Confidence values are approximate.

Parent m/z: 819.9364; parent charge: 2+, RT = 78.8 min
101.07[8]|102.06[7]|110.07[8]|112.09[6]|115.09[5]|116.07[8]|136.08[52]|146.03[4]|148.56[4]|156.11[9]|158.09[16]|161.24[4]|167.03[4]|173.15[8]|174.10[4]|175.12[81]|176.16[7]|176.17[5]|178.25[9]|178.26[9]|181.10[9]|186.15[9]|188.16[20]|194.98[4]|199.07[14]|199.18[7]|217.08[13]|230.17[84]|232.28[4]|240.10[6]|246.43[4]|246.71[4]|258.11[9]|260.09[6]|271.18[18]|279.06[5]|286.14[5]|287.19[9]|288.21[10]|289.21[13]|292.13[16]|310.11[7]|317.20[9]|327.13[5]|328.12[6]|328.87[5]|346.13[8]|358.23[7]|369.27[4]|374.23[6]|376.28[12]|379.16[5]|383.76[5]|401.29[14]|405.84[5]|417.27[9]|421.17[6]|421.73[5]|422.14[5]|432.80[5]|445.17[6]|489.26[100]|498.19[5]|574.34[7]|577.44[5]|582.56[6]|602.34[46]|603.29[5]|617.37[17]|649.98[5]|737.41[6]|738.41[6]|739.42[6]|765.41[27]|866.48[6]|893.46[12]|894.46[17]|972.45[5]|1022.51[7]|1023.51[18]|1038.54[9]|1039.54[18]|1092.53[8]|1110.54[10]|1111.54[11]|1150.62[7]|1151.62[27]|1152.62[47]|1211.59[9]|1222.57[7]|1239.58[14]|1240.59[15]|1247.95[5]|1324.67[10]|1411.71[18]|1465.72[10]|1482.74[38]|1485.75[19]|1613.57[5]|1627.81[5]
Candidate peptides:
* [TMT6plex]-SGDIYQESEIIR, very high, 99%
PTMs: a TMT 6/10/11-plex tag on the N-terminus | Molecular formula: C68[13C]4H116N17[15N]O25 | Mass error: +7.3 ppm | Explained intensity: 46% | Bond coverage: 10 of 11 | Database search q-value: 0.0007 | Stretches of unproven order: S8-E9
Ion assignments:
mz,ion
489.26,b3
230.17,whole tag
175.12,y1
136.08,imm. Y
602.34,b4
765.41,b5
271.18,y2-NH3
617.37,y5
158.09,y1-NH3
401.29,y3
289.21,a1
893.46,b6
288.21,y2
317.20,b1
346.13,int(ESE)
101.07,imm. Q
102.06,imm. E
574.34,a4
1022.51,b7
1150.62,y9
328.12,int(ESE-H2O)
374.23,b2
112.09,imm. R-NH3
421.17,int(YQE)
737.41,a5
286.14,int(GDI)

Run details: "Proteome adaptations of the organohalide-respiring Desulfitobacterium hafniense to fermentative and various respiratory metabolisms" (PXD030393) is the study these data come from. Source species: Desulfitobacterium hafniense DCB-2. The sample: strain: DCB-2; material: cells; extract: OFF-Gel peptide fraction; fraction: 01. The sample was digested using trypsin. Peptides were fragmented with HCD and the spectra were recorded on Orbitrap Fusion Lumos.